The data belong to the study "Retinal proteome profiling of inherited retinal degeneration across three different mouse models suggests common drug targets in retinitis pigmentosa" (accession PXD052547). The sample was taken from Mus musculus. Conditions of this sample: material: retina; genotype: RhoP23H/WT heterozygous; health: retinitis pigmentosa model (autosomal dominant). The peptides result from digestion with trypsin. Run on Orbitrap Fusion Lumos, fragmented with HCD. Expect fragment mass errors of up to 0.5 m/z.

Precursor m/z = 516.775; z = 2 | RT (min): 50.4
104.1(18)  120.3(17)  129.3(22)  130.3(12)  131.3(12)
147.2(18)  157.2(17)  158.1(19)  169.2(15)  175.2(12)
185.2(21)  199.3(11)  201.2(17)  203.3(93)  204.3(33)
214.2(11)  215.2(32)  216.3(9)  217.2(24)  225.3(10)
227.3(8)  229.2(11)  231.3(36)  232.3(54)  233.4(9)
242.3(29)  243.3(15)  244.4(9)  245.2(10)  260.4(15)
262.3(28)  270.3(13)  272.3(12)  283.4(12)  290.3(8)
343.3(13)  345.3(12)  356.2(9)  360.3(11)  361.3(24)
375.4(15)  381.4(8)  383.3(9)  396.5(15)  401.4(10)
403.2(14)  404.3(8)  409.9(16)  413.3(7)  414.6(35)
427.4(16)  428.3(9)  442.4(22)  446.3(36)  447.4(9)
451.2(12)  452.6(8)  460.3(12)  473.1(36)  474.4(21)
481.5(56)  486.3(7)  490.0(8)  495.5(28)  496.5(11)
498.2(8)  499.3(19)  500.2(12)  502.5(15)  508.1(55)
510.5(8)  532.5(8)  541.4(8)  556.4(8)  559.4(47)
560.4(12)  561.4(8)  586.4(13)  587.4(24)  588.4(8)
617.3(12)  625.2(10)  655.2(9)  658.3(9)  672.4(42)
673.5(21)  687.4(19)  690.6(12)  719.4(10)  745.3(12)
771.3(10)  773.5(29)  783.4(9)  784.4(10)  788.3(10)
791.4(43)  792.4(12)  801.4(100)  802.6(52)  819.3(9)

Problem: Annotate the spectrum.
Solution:
147.2	y1
214.2	b2-H2O
232.3	b2
262.3	y2
343.3	b3-H2O
361.3	b3
375.4	y3
446.3	y4
447.4	y4 M+1
481.5	y8^2
508.1	p-H2O^2
559.4	y5
560.4	y5 M+1
587.4	b5
588.4	b5 M+1
658.3	b6
672.4	y6
673.5	y6 M+1
801.4	y7
802.6	y7 M+1

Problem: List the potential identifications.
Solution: AC[Carbamidomethyl]ELLAIDK
Confidence in the match: 99%

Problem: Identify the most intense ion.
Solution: The ion y7 accounts for m/z 801.4: the last 7 residues (ELLAIDK), charge 1+.